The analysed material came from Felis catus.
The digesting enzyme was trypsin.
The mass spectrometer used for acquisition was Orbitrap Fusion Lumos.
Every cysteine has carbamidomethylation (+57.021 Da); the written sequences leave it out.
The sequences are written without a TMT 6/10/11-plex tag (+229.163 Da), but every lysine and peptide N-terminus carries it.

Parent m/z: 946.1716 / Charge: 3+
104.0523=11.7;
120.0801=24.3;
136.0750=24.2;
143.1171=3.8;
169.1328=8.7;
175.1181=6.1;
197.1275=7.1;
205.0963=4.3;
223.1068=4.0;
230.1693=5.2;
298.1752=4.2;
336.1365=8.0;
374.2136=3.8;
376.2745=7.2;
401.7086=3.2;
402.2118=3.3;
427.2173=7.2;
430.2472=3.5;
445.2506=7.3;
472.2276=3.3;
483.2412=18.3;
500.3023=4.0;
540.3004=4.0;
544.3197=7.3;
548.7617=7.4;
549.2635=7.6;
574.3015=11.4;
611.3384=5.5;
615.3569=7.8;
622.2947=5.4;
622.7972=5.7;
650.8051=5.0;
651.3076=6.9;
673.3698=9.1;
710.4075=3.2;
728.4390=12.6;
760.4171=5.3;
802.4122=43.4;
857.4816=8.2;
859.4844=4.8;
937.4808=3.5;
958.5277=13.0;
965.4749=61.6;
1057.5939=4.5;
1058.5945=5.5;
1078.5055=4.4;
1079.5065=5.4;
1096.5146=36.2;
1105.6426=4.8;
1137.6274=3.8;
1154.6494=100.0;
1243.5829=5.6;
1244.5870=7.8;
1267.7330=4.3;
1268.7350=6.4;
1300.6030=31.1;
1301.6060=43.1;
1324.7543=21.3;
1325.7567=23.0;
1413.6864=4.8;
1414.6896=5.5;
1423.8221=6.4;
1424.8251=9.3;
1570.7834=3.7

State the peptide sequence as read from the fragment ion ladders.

Precursor: m/z 946.1716; charge: 3+; neutral mass: 2835.493 Da.

y series, C-terminal residue first, counted from water plus a proton (19.018):
y1 175.1181: +156.1003 = R
y3 374.2136: +199.0955 = possibly A + Q
y4 445.2506: +71.0370 = A
y5 544.3197: +99.0691 = V
y6 615.3569: +71.0372 = A
y7 728.4390: +113.0821 = L/I
y8 857.4816: +129.0426 = E
y9 958.5277: +101.0461 = T
y10 1057.5939: +99.0662 = V
y11 1154.6494: +97.0555 = P
y12 1267.7330: +113.0836 = L/I
y13 1324.7543: +57.0213 = G
y14 1423.8221: +99.0678 = V
MH+ - last y ion: 1412.68 = an unresolved gap

Starting from a proton (1.007), the b series reads from the N-terminus:
b? 574.3015: +573.2942 = an unresolved gap
b? 673.3698: +99.0683 = V
b? 802.4122: +129.0424 = E
b? 965.4749: +163.0627 = Y
b? 1096.5146: +131.0397 = M
b? 1243.5829: +147.0683 = F
b? 1300.6030: +57.0201 = G
b? 1413.6864: +113.0834 = L/I

The steps fix [gap 573.2942]VEYMFGLVGLPVTELAVA[gap 199.0955]R, where a mass stands for residues that they leave open. Any L could be I.

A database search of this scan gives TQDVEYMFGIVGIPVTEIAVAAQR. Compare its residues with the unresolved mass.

(tmt)-TQD accounts for the 573.2942 gap (calc. 573.296).
AQ accounts for the 199.0955 gap (calc. 199.096).
Whole peptide: calculated 2835.504 Da, measured 2835.493.

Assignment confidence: 0.99
Interpreted peaks: 104.0523 immonium M; 120.0801 immonium F; 136.0750 immonium Y; 169.1328 internal PV-28; 175.1181 y1; 197.1275 internal PV; 205.0963 internal FG; 230.1693 intact tag; 298.1752 internal PVT; 336.1365 internal MFG; 374.2136 y3; 427.2173 internal PVTE; 445.2506 y4; 540.3004 internal PVTEI; 544.3197 y5; 574.3015 b3; 611.3384 internal PVTEIA; 615.3569 y6; 673.3698 b4; 728.4390 y7; 802.4122 b5; 857.4816 y8; 937.4808 a6; 958.5277 y9; 965.4749 b6; 1057.5939 y10; 1058.5945 y10 M+1; 1078.5055 b7-18; 1079.5065 b7-18 M+1; 1096.5146 b7; 1137.6274 y11-17; 1154.6494 y11; 1243.5829 b8; 1244.5870 b8 M+1; 1267.7330 y12; 1268.7350 y12 M+1; 1300.6030 b9; 1301.6060 b9 M+1; 1324.7543 y13; 1325.7567 y13 M+1; 1413.6864 b10; 1414.6896 b10 M+1; 1423.8221 y14; 1424.8251 y14 M+1